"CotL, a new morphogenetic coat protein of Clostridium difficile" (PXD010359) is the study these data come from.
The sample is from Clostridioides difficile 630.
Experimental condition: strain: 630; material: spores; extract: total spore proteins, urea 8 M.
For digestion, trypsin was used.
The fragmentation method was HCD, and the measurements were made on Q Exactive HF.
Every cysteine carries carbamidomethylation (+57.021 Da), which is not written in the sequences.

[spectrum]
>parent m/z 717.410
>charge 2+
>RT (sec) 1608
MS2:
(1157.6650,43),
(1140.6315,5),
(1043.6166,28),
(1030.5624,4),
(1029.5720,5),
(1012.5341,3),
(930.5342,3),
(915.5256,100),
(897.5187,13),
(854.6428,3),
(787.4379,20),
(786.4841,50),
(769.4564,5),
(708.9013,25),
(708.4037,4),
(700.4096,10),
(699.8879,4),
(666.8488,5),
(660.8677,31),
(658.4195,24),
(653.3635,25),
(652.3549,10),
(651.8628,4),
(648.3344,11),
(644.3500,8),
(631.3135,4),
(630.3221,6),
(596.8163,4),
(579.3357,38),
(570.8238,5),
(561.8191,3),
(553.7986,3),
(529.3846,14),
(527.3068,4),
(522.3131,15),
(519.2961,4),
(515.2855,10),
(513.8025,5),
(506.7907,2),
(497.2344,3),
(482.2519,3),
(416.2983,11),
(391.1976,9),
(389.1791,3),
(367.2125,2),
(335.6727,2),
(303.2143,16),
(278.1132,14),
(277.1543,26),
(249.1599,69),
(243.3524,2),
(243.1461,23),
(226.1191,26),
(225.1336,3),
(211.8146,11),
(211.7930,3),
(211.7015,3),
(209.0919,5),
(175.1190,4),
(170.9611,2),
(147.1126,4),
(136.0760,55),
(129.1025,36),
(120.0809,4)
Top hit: LYNKEQELLRK, 0.99
Modifications: none
Theoretical neutral mass: 1432.8038 Da
Protein match: Acyl-CoA dehydrogenase, short-chain specific (acdB, Q188I5)
Protein positions: 2-12
Taxon: Clostridioides difficile
Observed mass: 1432.805 Da
Residues the ladder does not order: none
Fragment ions: 915.5256 = y7, 249.1599 = a2, 136.0760 = immonium Y, 786.4841 = y6, 1157.6650 = y9, 579.3357 = y9 2+, 129.1025 = y1-H2O, 660.8677 = y10 2+, 1043.6166 = y8, 277.1543 = b2, 708.9013 = prec-NH3 2+, 658.4195 = y5, 243.1461 = NK internal, 303.2143 = y2, 522.3131 = y8 2+, 529.3846 = y4, 278.1132 = YN internal, 897.5187 = y7-H2O, 648.3344 = b5, 416.2983 = y3, 652.3549 = y10-NH3 2+, 391.1976 = b3, 644.3500 = b10 2+, 630.3221 = b5-H2O, 570.8238 = y9-NH3 2+, 769.4564 = y6-NH3, 1140.6315 = y9-NH3, 513.8025 = y8-NH3 2+, 651.8628 = y10-H2O 2+, 519.2961 = b4, 147.1126 = y1, 708.4037 = prec-H2O 2+, 631.3135 = b5-NH3